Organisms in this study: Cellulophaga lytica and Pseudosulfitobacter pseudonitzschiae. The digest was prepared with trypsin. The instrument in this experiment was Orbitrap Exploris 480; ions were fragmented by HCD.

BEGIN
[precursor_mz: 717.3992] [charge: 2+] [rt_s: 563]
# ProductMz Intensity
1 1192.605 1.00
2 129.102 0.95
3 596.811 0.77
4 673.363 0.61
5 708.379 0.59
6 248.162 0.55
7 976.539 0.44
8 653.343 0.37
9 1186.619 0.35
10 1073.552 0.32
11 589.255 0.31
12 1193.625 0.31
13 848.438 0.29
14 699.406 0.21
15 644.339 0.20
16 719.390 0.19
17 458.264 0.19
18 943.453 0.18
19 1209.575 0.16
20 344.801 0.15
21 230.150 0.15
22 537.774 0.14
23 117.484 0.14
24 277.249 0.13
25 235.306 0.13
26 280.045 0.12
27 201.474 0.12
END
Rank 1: KITDKETQEITK, 0.99
PTMs: none
Elemental formula: C61H108N16O23
Theoretical neutral mass: 1432.7773 Da
Precursor error: +4.5 ppm
Share of listed intensity explained: 72%
Bonds covered: 8 of 11
Species: Cellulophaga lytica
Observed mass: 1432.784 Da
Ion assignments: 129.10 = y1-H2O | 230.15 = y2-H2O | 248.16 = y2 | 458.26 = b4 | 537.77 = y9-NH3++ | 596.81 = y10++ | 644.34 = b11++ | 653.34 = y11++ | 708.38 = parent-H2O++ | 719.39 = y6 | 848.44 = y7 | 976.54 = y8 | 1073.55 = b9 | 1186.62 = b10 | 1192.61 = y10